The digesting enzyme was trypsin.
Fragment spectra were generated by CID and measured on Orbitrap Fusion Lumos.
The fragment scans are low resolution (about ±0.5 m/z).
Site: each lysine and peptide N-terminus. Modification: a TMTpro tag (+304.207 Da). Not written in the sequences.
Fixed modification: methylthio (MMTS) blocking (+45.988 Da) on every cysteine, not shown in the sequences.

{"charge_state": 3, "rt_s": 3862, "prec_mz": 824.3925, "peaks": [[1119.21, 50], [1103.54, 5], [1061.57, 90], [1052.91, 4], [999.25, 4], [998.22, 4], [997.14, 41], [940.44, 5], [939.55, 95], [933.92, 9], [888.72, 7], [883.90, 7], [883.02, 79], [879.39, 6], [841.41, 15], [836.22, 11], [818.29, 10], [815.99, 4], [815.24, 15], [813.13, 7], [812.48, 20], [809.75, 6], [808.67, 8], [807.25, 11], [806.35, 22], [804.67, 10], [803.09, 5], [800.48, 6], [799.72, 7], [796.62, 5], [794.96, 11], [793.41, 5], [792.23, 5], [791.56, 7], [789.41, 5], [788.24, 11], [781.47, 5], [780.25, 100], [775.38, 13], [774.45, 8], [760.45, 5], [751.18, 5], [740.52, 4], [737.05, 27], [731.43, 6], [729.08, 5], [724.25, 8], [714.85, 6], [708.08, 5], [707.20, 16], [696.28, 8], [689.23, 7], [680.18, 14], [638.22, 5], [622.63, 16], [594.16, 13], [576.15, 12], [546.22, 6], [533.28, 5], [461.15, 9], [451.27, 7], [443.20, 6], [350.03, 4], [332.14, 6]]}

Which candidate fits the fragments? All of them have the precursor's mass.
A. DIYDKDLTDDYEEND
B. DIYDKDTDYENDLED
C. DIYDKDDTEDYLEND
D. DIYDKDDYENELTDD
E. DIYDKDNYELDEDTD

Candidate E.

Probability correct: 99%
Explained peaks: 332.14 -> y3-H2O, 350.03 -> y3, 461.15 -> y4-H2O, 533.28 -> b2, 576.15 -> y5-H2O, 594.16 -> y5, 622.63 -> b5^2+, 680.18 -> b6^2+, 689.23 -> y6-H2O, 696.28 -> b3, 707.20 -> y6, 708.08 -> y6 M+1, 737.05 -> b7^2+, 836.22 -> y7, 883.02 -> b9^2+, 939.55 -> b10^2+, 997.14 -> b11^2+, 1061.57 -> b12^2+, 1119.21 -> b13^2+